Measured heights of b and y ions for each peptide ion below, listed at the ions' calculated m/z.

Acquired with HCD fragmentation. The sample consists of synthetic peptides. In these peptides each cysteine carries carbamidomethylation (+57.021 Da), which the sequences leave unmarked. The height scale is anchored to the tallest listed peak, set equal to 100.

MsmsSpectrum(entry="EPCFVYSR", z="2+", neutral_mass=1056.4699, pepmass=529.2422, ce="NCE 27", mzs=np.array([175.119,262.151,387.133,416.195,425.214,464.721,524.283,671.351,831.382]), intensities=np.array([8.0,29.0,1.0,23.0,100.0,14.0,82.0,48.0,32.0]), ann=["y1","y2","b3","y6++","y3","y7++","y4","y5","y6"])

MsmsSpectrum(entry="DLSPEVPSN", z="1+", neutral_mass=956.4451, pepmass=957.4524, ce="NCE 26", mzs=np.array([220.093,229.118,316.150,317.146,413.203,416.214,542.246,641.314,642.309,729.341,738.367]), intensities=np.array([3.0,5.0,11.0,100.0,15.0,15.0,41.0,75.0,39.0,7.0,1.0]), ann=["y2","b2","b3","y3","b4","y4","b5","b6","y6","y7","b7"])

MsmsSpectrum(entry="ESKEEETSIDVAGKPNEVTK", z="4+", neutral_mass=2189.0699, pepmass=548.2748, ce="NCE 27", mzs=np.array([147.113,248.160,348.201,424.238,436.745,472.264,486.931,521.798,574.751,579.312,635.854,679.370,687.367,729.894,732.305,833.352,872.484,920.384,943.521,1148.495]), intensities=np.array([2.0,3.0,1.0,4.0,10.0,42.0,2.0,31.0,2.0,100.0,23.0,21.0,17.0,8.0,3.0,2.0,4.0,5.0,3.0,1.0]), ann=["y1","y2","y10+++","y12+++","y8++","y9++","y14+++","y10++","b10++","y11++","y12++","y13++","y6","y14++","b6","b7","y8","b8","y9","b10"])

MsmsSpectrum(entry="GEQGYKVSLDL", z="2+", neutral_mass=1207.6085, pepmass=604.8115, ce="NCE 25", mzs=np.array([132.102,187.071,247.129,315.130,360.213,372.151,425.209,447.245,481.751,511.779,535.215,539.264,546.313,576.301,674.408,762.378,837.472,849.410,894.493,962.494,1022.552,1077.521]), intensities=np.array([42.0,46.0,99.0,27.0,8.0,11.0,1.0,11.0,4.0,51.0,14.0,36.0,6.0,5.0,27.0,24.0,21.0,20.0,100.0,61.0,19.0,62.0]), ann=["y1","b2","y2","b3","y3","b4","b8++","y4","b9++","y9++","b5","b10++","y5","y10++","y6","b7","y7","b8","y8","b9","y9","b10"])

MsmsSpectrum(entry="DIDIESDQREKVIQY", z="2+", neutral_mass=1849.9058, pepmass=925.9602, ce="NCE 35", mzs=np.array([182.081,229.118,310.140,344.145,423.224,457.229,586.272,650.387,697.849,714.852,771.394,811.905,835.423,935.531,1063.589,1072.491,1178.616,1201.533,1265.648,1329.628,1394.691,1428.697,1507.775,1541.781,1622.802]), intensities=np.array([5.0,51.0,14.0,100.0,2.0,11.0,4.0,2.0,2.0,20.0,4.0,3.0,3.0,3.0,18.0,3.0,5.0,6.0,16.0,16.0,17.0,11.0,5.0,6.0,7.0]), ann=["y1","b2","y2","b3","y3","b4","b5","y5","y11++","b12++","b13++","y13++","b14++","y7","y8","b9","y9","b10","y10","b11","y11","b12","y12","b13","y13"])

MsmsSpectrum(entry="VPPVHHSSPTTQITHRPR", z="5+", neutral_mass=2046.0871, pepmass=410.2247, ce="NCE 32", mzs=np.array([175.119,197.128,214.640,272.172,283.169,294.181,333.693,334.187,390.235,402.895,421.219,428.273,454.265,494.928,504.789,506.603,520.270,540.615,552.289,555.312,565.332,585.312,603.839,617.663,647.355,666.379,667.367,690.871,691.365,741.889,759.400,779.464]), intensities=np.array([35.0,58.0,4.0,54.0,20.0,5.0,55.0,53.0,100.0,6.0,16.0,5.0,95.0,11.0,84.0,8.0,9.0,7.0,11.0,32.0,14.0,4.0,55.0,5.0,11.0,15.0,9.0,37.0,26.0,11.0,18.0,4.0]), ann=["y1","b2","y3++","y2","y4++","b3","y5++","b6++","y6++","y10+++","b8++","y3","y7++","b14+++","y8++","y13+++","b10++","b15+++","y14+++","y9++","y4","y15+++","y10++","y16+++","y11++","y5","b6","y12++","b13++","b14++","y13++","y6"])

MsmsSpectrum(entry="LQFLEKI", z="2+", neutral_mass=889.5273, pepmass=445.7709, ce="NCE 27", mzs=np.array([132.102,242.150,260.197,380.224,389.239,649.392,777.451]), intensities=np.array([14.0,71.0,36.0,18.0,21.0,100.0,20.0]), ann=["y1","b2","y2","b6++","y3","y5","y6"])

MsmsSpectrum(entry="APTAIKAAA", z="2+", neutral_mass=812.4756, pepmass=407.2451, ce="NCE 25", mzs=np.array([161.092,169.097,270.145,272.676,323.200,327.203,341.182,360.224,362.721,371.727,454.266,473.308,544.345,582.361,645.393,653.398,724.435,742.446]), intensities=np.array([3.0,18.0,7.0,2.0,3.0,5.0,3.0,8.0,8.0,100.0,2.0,18.0,23.0,1.0,42.0,3.0,3.0,4.0]), ann=["y2","b2","b3","y6++","y7++","b7++","b4","y4","b8++","y8++","b5","y5","y6","b6","y7","b7","b8","y8"])

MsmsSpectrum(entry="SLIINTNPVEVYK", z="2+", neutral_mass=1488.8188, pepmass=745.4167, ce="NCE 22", mzs=np.array([147.113,201.123,310.176,314.207,409.245,427.292,532.275,538.287,541.334,588.817,637.356,642.382,645.359,701.901,734.408,756.425,848.451,949.499,952.546,1063.542,1081.589,1176.626,1180.657,1289.710,1343.721]), intensities=np.array([11.0,51.0,26.0,97.0,11.0,33.0,3.0,10.0,9.0,16.0,9.0,10.0,35.0,1.0,43.0,8.0,33.0,40.0,2.0,100.0,4.0,76.0,6.0,13.0,4.0]), ann=["y1","b2","y2","b3","y3","b4","y9++","y4","b5","y10++","y5","b6","y11++","y12++","y6","b7","y7","y8","b9","y9","b10","y10","b11","y11","b12"])

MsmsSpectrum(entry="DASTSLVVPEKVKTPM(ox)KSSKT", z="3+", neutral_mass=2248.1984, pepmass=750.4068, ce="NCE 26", mzs=np.array([120.066,187.071,274.103,375.151,462.183,575.267,674.336,728.406,738.908,788.442,794.408,837.977,894.519,938.035,988.558,1032.074]), intensities=np.array([4.0,27.0,13.0,6.0,9.0,12.0,16.0,6.0,66.0,70.0,11.0,82.0,40.0,100.0,30.0,28.0]), ann=["y1","b2","b3","b4","b5","b6","b7","b14++","y13++","y14++","y7","y15++","y16++","y17++","y18++","y19++"])